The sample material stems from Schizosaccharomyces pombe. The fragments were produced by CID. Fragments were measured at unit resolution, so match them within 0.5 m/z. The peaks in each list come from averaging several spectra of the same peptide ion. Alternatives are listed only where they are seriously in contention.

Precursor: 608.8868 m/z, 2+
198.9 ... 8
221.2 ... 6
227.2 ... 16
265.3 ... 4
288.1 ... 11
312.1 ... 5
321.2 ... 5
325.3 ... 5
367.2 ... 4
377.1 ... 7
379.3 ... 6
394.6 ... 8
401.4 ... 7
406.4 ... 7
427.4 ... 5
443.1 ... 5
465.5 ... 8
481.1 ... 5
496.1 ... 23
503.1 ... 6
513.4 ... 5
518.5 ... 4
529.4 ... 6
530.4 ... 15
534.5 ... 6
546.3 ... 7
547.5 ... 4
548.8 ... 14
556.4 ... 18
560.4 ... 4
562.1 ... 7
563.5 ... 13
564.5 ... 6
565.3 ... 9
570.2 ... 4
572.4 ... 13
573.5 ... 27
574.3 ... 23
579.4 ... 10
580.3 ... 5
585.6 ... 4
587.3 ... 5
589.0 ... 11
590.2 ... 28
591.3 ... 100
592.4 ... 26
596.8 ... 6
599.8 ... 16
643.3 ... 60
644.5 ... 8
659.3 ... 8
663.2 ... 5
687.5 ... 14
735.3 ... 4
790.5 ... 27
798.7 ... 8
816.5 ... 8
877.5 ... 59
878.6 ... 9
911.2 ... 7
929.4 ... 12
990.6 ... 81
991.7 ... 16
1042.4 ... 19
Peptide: LLISFIEIIR
Match probability: 0.99
Modified residues: none; Formula: C59H101N13O14; Matched intensity: 47%; Bonds covered: 8 of 9; Organism: Schizosaccharomyces pombe
Annotated peaks: y8 at 990.6, y5 at 643.3, y7 at 877.5, y6 at 790.5, y8^2 at 496.1, b9 at 1042.4, b5-H2O at 556.4, y8+i at 991.7, b2 at 227.2, precursor-H2O^2 at 599.8, y4 at 530.4, b6 at 687.5, b8 at 929.4, y2 at 288.1, y7+i at 878.6, b7 at 816.5, y3 at 401.4, b4 at 427.4